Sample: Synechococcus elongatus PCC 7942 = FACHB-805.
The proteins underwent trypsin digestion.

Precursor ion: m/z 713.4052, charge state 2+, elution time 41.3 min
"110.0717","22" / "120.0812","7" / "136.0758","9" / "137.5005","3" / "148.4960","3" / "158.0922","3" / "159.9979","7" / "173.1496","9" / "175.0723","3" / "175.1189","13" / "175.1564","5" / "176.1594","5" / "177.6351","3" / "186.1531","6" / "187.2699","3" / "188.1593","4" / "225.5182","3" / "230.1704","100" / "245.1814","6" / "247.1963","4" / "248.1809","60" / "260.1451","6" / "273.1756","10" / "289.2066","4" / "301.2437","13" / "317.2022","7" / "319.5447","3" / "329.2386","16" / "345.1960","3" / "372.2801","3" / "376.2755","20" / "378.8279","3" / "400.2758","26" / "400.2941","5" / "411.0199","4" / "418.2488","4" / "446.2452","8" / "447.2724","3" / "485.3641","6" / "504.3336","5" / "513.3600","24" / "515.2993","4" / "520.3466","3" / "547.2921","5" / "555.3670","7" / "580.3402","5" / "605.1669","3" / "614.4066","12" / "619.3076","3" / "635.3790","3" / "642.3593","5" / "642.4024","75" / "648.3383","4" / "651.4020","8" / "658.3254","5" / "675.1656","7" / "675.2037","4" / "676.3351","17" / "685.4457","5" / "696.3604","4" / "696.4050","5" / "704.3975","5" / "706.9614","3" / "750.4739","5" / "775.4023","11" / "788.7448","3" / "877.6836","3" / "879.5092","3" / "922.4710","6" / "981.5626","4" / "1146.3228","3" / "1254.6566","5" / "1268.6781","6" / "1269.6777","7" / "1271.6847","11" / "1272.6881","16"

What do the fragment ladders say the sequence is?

The neutral mass is 1424.796 Da for the 2+ precursor at m/z 713.4052.

y-ion ladder, read starting at the C-terminus, from H2O plus a proton (19.018):
y1 376.2755: +357.2577 = K(+229.16)
y2 504.3336: +128.0581 = Q
y3 651.4020: +147.0684 = F
y4 750.4739: +99.0719 = V
y5 879.5092: +129.0353 = E
Step from the final y ion to the whole peptide (MH+): 546.29 = possibly M + W, after taking off the terminal +229.16 (order not shown)

Beginning at a proton (1.007), read the b ions from the N-terminus:
b1 317.2022: +316.1949 = S with the terminal +229.16
b2 446.2452: +129.0430 = E
b3 547.2921: +101.0469 = T
b4 676.3351: +129.0430 = E
b5 775.4023: +99.0672 = V
b6 922.4710: +147.0687 = F
Final b -> MH+ less water: 485.32 = possibly K(+229.16) + Q (order not shown)

Sequence matched: (+229.16)-SETEVFQK(+229.16) (theoretical mass 1424.792 Da).

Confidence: near certain, 99%
Fragment ions: 376.28 y1 | 504.33 y2 | 651.40 y3 | 750.47 y4 | 879.51 y5 | 317.20 b1 | 446.25 b2 | 547.29 b3 | 676.34 b4 | 775.40 b5 | 922.47 b6 | 658.33 b4-H2O | 289.21 a1 | 418.25 a2 | 648.34 a4 | 704.40 p-H2O^2 | 120.08 immonium F | 230.17 whole tag